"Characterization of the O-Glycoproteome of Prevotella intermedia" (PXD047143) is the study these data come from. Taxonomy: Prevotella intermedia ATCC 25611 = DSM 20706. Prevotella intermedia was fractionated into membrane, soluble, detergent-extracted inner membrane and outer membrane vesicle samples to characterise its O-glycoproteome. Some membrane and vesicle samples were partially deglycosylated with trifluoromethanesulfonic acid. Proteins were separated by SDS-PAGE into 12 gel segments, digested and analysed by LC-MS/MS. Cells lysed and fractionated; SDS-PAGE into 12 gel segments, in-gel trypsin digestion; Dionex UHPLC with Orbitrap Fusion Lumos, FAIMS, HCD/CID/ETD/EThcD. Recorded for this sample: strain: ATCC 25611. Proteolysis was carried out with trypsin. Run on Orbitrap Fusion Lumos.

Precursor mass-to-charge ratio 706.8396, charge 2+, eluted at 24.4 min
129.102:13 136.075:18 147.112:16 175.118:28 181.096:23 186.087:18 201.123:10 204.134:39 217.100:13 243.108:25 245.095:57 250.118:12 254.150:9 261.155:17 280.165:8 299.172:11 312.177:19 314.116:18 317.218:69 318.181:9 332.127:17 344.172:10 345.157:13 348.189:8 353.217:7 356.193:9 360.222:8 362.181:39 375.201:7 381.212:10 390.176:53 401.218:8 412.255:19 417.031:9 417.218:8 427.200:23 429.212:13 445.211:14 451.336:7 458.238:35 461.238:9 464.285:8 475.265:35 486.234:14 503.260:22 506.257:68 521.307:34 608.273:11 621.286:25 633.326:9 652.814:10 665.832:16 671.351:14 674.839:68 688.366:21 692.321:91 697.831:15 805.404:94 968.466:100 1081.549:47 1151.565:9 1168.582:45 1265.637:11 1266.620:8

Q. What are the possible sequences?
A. M[Oxidation]PSLYIADGHHR
Confidence in the match: 0.99

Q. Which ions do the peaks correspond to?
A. imm(Y) 136.08, y1 175.12, b2-CH4SO 181.10, int(SL) 201.12, a2 217.10, b2 245.10, y2 312.18, b3-H2O 314.12, b3 332.13, int(YIA) 348.19, b4-CH4SO 381.21, a4 417.22, b4-H2O 427.20, b4 445.21, int(PSLY) 461.24, y4 506.26, b5 608.27, y5 621.29, y11^2+ 633.33, prec-CH4SO^2+ 674.84, y6 692.32, prec-H2O^2+ 697.83, y7 805.40, y8 968.47, y9 1081.55, y10-NH3 1151.57, y10 1168.58, y11 1265.64